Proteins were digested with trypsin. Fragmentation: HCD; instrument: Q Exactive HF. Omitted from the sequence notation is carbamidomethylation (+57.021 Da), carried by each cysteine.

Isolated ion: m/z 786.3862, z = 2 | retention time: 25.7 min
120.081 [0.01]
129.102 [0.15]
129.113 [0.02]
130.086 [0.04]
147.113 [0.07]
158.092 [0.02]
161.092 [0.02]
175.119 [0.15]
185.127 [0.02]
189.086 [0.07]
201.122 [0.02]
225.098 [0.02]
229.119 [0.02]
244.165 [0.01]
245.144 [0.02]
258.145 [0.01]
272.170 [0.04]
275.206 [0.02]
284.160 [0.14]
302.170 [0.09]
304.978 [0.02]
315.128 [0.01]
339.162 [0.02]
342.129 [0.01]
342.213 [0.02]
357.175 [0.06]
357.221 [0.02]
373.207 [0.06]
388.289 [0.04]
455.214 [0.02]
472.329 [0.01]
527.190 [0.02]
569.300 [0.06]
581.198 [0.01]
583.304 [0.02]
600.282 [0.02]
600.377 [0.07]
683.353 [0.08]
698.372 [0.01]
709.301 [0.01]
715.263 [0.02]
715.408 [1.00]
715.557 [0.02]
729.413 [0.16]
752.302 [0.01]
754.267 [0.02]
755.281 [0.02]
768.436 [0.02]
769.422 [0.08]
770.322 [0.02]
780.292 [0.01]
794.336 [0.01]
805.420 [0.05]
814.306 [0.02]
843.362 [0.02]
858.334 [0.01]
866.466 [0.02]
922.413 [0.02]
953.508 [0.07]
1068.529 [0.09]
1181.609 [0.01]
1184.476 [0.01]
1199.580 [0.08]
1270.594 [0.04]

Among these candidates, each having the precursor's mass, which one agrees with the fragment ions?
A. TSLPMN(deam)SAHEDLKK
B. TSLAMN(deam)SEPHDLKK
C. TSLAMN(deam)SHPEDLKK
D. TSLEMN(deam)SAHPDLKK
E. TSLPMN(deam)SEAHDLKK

Option C. How many b and y ions match? 8 for A, 13 for B, 15 for C, 8 for D and 7 for E.

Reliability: confident
Peak identities:
129.102 y1-H2O
130.086 y1-NH3
147.113 y1
161.092 a2
189.086 b2
275.206 y2
284.160 b3-H2O
302.170 b3
342.129 PED internal
373.207 b4
388.289 y3
455.214 PEDL internal
583.304 PEDLK internal
600.282 y10++
683.353 y12-H2O++
729.413 y6
843.362 b8
866.466 y7
922.413 b9-H2O
953.508 y8
1068.529 y9
1184.476 b11
1199.580 y10
1270.594 y11